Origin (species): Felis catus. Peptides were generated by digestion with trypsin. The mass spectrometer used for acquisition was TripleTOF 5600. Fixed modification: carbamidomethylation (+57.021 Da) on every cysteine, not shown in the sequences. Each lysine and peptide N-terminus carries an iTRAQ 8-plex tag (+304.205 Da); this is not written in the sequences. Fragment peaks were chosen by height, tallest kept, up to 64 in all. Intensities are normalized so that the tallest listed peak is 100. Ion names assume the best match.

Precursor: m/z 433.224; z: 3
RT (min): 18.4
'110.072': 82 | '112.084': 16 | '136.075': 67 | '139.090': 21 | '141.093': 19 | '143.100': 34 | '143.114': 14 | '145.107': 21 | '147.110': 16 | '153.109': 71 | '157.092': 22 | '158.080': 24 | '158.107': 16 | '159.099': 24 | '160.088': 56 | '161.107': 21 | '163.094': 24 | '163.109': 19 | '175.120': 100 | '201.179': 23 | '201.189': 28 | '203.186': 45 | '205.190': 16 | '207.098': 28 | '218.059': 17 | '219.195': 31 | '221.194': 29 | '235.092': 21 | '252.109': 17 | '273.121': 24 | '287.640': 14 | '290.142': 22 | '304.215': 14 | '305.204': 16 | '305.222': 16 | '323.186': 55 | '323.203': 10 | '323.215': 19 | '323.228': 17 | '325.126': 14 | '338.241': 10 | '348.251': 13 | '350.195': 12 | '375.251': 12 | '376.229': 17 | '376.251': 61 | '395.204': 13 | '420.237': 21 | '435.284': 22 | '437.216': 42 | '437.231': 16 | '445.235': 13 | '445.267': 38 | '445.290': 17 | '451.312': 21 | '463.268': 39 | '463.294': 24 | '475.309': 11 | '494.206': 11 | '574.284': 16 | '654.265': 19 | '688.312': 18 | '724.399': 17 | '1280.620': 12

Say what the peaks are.
* 175.120 = y1
* 290.142 = y2
* 437.216 = y3
* 574.284 = y4
* 287.640 = y4++
* 688.312 = y5
* 376.251 = b1
* 724.399 = b4
* 273.121 = y2-NH3
* 445.267 = b2-H2O
* 348.251 = a1
* 435.284 = a2
* 110.072 = Imm-H

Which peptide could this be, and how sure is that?
ASFNHFDR (99%)